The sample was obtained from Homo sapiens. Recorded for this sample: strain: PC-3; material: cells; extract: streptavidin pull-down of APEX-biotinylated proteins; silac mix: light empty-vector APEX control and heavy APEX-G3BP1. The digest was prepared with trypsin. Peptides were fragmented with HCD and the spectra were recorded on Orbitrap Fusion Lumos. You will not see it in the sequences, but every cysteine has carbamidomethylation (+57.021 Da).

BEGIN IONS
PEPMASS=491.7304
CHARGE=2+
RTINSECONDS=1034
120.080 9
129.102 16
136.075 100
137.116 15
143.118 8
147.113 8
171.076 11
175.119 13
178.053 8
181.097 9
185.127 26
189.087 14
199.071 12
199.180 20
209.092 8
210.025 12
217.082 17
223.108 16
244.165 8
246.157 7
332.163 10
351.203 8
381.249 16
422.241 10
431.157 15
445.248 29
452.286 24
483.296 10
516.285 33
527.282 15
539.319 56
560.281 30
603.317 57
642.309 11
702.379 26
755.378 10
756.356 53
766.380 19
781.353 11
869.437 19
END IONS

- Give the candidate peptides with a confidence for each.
  ESYSALM[+15.9949]R[+10.0083], probability 0.99

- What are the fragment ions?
  imm(Y) 136.075
y5 603.317
y5-CH4SO 539.319
y4 516.285
y3 445.248
y1 185.127
y6-CH4SO 702.379
y4-CH4SO 452.286
y6 766.380
b2 217.082
y3-CH4SO 381.249
a2 189.087
b2-H2O 199.071
y2 332.163

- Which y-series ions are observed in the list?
  y1, y2, y3, y4, y5 and y6.